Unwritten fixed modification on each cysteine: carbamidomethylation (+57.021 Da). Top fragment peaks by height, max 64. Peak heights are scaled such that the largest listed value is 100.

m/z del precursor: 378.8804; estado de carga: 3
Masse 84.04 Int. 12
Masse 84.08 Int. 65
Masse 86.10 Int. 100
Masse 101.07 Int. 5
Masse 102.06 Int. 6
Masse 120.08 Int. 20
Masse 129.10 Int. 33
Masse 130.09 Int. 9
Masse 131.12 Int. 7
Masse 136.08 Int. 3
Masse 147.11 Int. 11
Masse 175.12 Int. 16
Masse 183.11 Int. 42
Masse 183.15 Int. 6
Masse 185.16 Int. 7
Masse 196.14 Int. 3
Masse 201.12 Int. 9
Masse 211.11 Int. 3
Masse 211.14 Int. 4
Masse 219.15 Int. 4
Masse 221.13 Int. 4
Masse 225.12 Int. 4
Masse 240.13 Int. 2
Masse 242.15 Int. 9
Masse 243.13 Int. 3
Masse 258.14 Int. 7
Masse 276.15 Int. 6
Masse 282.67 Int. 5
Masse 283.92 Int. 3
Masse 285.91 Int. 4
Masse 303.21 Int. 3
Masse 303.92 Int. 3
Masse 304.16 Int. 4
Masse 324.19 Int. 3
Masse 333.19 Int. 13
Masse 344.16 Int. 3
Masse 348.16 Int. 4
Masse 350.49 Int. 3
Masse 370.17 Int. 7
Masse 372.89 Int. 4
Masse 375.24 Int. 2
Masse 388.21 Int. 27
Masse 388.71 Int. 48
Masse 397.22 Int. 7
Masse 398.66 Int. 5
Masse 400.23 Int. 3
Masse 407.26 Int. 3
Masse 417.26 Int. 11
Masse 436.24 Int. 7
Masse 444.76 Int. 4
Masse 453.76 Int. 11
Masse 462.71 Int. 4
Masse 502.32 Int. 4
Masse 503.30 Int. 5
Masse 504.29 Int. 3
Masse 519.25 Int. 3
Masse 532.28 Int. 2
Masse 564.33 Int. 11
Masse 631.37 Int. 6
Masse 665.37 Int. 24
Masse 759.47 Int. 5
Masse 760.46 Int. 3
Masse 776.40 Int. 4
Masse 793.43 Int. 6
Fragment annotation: {"84.04": "imm(E-18)", "84.08": "imm(K-17)", "86.10": "imm(L/I)", "101.07": "imm(Q)", "102.06": "a1", "120.08": "imm(F)", "175.12": "y1", "201.12": "a2", "211.11": "b2-18", "242.15": "int IQ", "282.67": "y4^2+", "303.21": "y2", "324.19": "b3-18", "333.19": "y5^2+", "388.21": "y6-18^2+", "388.71": "y6-17^2+", "397.22": "y6^2+", "400.23": "y3-17", "417.26": "y3", "444.76": "y7-18^2+", "453.76": "y7^2+", "503.30": "y8^2+", "564.33": "y4", "665.37": "y5", "776.40": "y6-17", "793.43": "y6"}
Leading candidate: EVIQTFNKR (99%)
Modified residues: none
Chemical formula: C50H83N15O15
Calculated mass: 1133.6193 Da
Precursor mass error: +0.1 ppm
Share of listed intensity explained: 64%
Bonds covered: 8 of 8
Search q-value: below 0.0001
Neutral mass: 1133.619 Da
Order not shown by the fragments: none
Another precursor seems to contribute: KVFKELIEK (3+, m/z 378.57): y1 147.11, b3 375.24, y4 502.32, y5 631.37, y6 759.47

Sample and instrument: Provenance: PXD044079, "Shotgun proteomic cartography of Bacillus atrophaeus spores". The analysed material came from Bacillus atrophaeus ATCC 9372. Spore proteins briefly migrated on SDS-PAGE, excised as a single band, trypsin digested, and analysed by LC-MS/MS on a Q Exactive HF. Sample details: strain: ATCC 9372; material: spores; extract: SDS-PAGE single band, trypsin digest. Cleavage enzyme: trypsin. Instrument | Q Exactive HF.